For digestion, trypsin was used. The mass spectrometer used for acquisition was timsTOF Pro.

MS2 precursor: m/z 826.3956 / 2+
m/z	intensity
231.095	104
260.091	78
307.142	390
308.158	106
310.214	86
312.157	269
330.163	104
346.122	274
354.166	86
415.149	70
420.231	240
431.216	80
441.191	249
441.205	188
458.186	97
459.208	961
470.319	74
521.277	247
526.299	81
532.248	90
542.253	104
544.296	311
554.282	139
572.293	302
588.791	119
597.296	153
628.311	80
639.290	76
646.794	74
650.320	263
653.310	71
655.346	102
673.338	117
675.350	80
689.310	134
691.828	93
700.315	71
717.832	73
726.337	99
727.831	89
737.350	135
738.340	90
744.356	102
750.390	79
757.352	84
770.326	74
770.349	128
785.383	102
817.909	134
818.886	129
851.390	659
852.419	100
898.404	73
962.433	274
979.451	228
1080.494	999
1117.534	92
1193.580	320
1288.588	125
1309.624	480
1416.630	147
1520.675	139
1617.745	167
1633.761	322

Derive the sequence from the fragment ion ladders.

For precursor m/z 826.3956 and charge 2+: neutral mass 1650.777 Da.

For the y series, read from the C-terminus and start from water plus a proton (19.018):
y2 307.142: +288.124 = perhaps C(+57.02) + K (order unknown)
y3 420.231: +113.089 = L/I
y4 521.277: +101.046 = T
y5 650.320: +129.043 = E
y6 737.350: +87.030 = S
y7 851.390: +114.040 = N
y8 979.451: +128.061 = Q
y9 1080.494: +101.043 = T
y10 1193.580: +113.086 = L/I
From the final y ion to the full peptide (MH+): 458.20 = a stretch of undetermined residues

Beginning at a proton (1.007), read the b ions from the N-terminus:
b ion 330.163: +329.156 = a stretch of undetermined residues
b ion 459.208: +129.045 = E
b ion 572.293: +113.085 = L/I
b ion 673.338: +101.045 = T

Sequence with mass gaps: <329.156>ELTQNSETL<288.124>. Mass does not tell L from I, so L stands for either.

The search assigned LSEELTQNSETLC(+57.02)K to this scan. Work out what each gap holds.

- LSE: calculated 329.159, observed 329.156
- C(+57.02)K: calculated 288.126, observed 288.124
Peptide mass: 1650.777 Da (calculated).

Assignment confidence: confident
Peak labels:
307.142	y2 +C(+57.02)K
420.231	y3 +L
521.277	y4 +T
650.320	y5 +E
737.350	y6 +S
851.390	y7 +N
979.451	y8 +Q
1080.494	y9 +T
1193.580	y10 +L
597.296	y10 2+
726.337	y12 2+ +EE
330.163	b3 +LSE
459.208	b4 +E
572.293	b5 +L
673.338	b6 +T
962.433	y8-NH3
532.248	y9-NH3 2+
588.791	y10-NH3 2+
653.310	y11-NH3 2+
717.832	y12-NH3 2+
1520.675	y13-H2O
312.157	b3-H2O
441.191	b4-H2O
554.282	b5-H2O
898.404	b8-NH3
431.216	a4
544.296	a5
231.095	internal ET
346.122	internal SEE